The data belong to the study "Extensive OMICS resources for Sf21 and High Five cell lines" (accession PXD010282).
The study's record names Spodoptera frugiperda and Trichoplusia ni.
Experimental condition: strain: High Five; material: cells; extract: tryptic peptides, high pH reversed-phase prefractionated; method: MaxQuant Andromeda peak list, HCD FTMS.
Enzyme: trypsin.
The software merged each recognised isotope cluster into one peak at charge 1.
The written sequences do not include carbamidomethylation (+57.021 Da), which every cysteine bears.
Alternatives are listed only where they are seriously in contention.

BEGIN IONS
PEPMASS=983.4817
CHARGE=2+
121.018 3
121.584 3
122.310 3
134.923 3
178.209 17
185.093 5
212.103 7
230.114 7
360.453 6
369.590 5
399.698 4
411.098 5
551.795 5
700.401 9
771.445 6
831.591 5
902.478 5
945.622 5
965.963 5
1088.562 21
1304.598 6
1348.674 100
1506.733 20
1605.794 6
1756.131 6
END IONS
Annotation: 1348.674 = y11+, 1088.562 = y9+, 1506.733 = y13+, 700.401 = y6+, 230.114 = b2+, 212.103 = b2-H2O+, 1605.794 = y14+, 771.445 = y7+, 902.478 = y8+
Best hit: QTMVGTPYWMAPEVVTR
Posterior probability: 0.99
Lower-ranked matches: none
Modified residues: none
Precursor error: +0.0 ppm
Bond coverage: 8 of 16
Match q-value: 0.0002
Residues whose order the peaks leave open: Q1-T2, G5-T6, P7-Y8, P12-R17